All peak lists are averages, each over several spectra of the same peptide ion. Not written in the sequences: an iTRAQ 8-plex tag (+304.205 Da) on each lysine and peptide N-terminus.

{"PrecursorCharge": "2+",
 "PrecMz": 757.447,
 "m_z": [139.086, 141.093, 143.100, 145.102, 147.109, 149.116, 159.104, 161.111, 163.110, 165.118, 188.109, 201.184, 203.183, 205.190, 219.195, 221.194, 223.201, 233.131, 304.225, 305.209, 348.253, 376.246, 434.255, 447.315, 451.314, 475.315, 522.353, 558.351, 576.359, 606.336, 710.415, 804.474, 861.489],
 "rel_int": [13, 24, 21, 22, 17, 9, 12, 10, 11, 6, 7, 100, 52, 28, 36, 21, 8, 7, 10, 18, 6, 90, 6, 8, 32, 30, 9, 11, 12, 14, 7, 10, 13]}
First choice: AVTLDGMAK [very high, 99%]
Explained intensity: 36%
Peaks accounted for:
305.209,intact tag
348.253,a1
376.246,b1
447.315,a2
451.314,y1
475.315,b2
522.353,y2
558.351,b3-H2O
576.359,b3
710.415,y4
804.474,b5
861.489,b6

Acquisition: The sample material stems from Arabidopsis thaliana. The spectra were recorded with HCD fragmentation.